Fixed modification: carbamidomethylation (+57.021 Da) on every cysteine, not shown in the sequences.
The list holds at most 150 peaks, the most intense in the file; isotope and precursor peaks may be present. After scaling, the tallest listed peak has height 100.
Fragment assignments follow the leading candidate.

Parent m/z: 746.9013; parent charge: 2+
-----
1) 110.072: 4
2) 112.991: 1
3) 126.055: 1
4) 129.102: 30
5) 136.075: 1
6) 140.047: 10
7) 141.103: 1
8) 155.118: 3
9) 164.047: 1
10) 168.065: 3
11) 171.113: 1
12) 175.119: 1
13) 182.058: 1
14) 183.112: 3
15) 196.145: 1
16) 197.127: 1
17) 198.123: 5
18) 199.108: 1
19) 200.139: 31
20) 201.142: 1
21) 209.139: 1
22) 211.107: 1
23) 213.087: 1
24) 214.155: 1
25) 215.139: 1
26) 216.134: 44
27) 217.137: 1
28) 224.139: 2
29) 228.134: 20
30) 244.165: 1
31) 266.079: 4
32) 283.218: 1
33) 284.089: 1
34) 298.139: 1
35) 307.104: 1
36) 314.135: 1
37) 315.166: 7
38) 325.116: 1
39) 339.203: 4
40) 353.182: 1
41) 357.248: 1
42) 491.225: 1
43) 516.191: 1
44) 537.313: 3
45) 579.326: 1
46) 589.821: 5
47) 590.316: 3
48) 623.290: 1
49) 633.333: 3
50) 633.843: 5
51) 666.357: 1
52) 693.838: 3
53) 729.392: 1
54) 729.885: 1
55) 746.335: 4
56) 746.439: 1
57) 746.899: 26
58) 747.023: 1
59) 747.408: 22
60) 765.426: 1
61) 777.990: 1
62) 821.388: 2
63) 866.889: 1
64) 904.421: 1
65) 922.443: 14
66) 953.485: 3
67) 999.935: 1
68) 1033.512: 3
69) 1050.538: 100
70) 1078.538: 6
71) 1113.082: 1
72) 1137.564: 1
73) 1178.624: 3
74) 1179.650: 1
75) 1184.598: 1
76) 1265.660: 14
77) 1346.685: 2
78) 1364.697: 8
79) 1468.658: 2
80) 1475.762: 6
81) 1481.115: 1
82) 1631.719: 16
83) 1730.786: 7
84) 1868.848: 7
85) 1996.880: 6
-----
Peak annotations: y1-18 129.102; internal-SK-18 198.123; a2 200.139; a2 13C 201.142; b2-17 211.107; internal-SK 216.134; internal-SK 13C 217.137; b2 228.134; b3-17 298.139; b3 315.166; y4 537.313; b6-18 579.326; y10^2+ 589.821; y11^2+ 633.333; y5 666.357; p^2+ 746.899; p^2+ 13C 747.408; y6 765.426; y8 953.485; y9-17 1033.512; y9 1050.538; y10 1178.624; y11 1265.660; b12 1346.685
Matches:
1. NISKPGMVESFRK, high, 99%
Cleavages seen: 8 of 12 | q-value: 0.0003 | Organism: Nematostella vectensis | Precursor neutral mass: 1491.788 Da

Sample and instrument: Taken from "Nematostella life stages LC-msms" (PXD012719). The sample originates from Nematostella vectensis. Proteins were digested with trypsin. Run on Q Exactive. Note that fragments of known charge are reported as if singly charged.